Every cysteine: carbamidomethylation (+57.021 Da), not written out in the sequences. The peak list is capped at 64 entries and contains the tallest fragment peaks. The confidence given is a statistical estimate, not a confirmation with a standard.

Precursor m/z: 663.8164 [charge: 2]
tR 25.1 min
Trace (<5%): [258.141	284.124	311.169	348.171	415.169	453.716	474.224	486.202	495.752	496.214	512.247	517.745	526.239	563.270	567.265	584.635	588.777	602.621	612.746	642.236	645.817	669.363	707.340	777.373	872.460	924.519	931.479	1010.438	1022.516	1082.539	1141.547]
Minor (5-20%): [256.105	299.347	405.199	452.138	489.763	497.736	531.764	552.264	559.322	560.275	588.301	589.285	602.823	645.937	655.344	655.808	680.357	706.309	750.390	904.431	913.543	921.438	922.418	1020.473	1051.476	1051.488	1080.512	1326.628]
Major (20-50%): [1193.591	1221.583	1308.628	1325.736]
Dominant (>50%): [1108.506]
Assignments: 405.199 -> y4 | 1141.547 -> y12 | 750.390 -> b8 | 1051.476 -> b11 | 526.239 -> b11^2 | 1108.506 -> b12 | 1221.583 -> b13 | 258.141 -> y3-18 | 904.431 -> b10-18 | 1080.512 -> a12 | 1193.591 -> a13 | 1326.628 -> precursor
Interpretation: ANSVHLGAGDEGLS [90%]
Monoisotopic mass: 1325.6212 Da | Precursor mass error: -2.2 ppm | Explained intensity: 41% | Taxon: Caulobacter vibrioides

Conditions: The sample was prepared from Caulobacter vibrioides NA1000. Conditions of this sample: strain: NA1000; medium: PYE. The proteins had been digested by trypsin. Instrument = timsTOF Pro.